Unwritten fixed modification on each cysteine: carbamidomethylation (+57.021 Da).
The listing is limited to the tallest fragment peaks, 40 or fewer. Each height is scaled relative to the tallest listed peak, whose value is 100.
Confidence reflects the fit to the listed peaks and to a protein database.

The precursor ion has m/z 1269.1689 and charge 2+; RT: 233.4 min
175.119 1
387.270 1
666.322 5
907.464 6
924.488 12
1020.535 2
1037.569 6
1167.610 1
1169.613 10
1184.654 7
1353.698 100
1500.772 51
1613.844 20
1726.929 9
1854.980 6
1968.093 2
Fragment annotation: y1 175.119, y3 387.270, y11 1169.613, y13 1353.698, y14 1500.772, y15 1613.844, y16 1726.929, y17 1854.980, y18 1968.093, b9 924.488, b10 1037.569, b11 1184.654, b7-NH3 666.322, b9-NH3 907.464, b10-NH3 1020.535, b11-NH3 1167.610
ID: NAGQQALQLLFPSPASESPVDLVR (confidence 90%)
Modified residues: none | Chemical formula: C112H181N31O36 | Error: -2.1 ppm | Explained intensity: 100% | Bond coverage: 9 of 23 | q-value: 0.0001 | Measured neutral mass: 2536.323 Da | Residues the ladder does not order: N1-A6, P12-S13, P14-D21, L22-V23

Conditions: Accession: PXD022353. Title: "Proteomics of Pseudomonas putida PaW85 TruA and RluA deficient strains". The specimen is from Pseudomonas putida KT2440. Conditions of this sample: strain: PaW85 (KT2440 isogenic); material: whole cells; genotype: truA deletion; medium: M9 glucose + casamino acids; time: mid-log phase. The proteins underwent trypsin digestion. Spectra were acquired on LTQ Orbitrap XL.